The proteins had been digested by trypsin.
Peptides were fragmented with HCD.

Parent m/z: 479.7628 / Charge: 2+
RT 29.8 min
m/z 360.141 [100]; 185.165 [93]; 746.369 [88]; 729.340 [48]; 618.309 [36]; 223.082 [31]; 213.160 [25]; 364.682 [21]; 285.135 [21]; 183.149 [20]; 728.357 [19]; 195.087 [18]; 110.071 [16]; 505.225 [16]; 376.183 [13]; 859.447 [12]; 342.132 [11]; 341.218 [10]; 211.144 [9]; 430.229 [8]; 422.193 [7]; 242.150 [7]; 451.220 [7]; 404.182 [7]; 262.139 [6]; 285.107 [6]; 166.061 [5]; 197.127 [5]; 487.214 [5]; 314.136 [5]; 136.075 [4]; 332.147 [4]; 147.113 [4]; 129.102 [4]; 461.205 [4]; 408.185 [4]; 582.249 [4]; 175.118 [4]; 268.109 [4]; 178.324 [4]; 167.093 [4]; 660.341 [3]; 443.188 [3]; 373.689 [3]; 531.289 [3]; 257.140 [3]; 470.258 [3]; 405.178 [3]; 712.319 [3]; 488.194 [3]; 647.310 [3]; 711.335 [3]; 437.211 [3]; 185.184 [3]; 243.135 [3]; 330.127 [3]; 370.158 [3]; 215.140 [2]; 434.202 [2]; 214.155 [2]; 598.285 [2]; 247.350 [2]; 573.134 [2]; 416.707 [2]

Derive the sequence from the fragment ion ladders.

At charge 2+, a precursor m/z of 479.7628 gives a neutral mass of 957.511 Da.

y ladder as read from the C-terminus, with water plus a proton (19.018) as the base:
y1 147.113: +128.095 = K
y2 262.139: +115.026 = D
y3 376.183: +114.044 = N
y4 505.225: +129.042 = E
y5 618.309: +113.084 = L/I
y6 746.369: +128.060 = Q
y7 859.447: +113.078 = L/I
Delta (MH+ - last y): 99.07 = V

b series (read from the N-terminus; start 1.007, a proton):
b2 213.160: +212.153 = perhaps L/I + V (order unknown)
b3 341.218: +128.058 = Q

The spectrum is assigned to VIQLENDK, calculated mass 957.513 Da. Caveat: nothing in these steps tells L from I.

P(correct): 0.99
Peak assignments: y1-H2O (129.102) | y1 (147.113) | a2 (185.165) | b2 (213.160) | internal IQ-CO (214.155) | internal LE-CO (215.140) | internal IQ (242.150) | internal LE (243.135) | y2 (262.139) | b3 (341.218) | y6-H2O^2 (364.682) | y6^2 (373.689) | y3 (376.183) | y7^2 (430.229) | y4-H2O (487.214) | y4-NH3 (488.194) | y4 (505.225) | y5 (618.309) | y6-H2O (728.357) | y6-NH3 (729.340) | y6 (746.369) | y7 (859.447)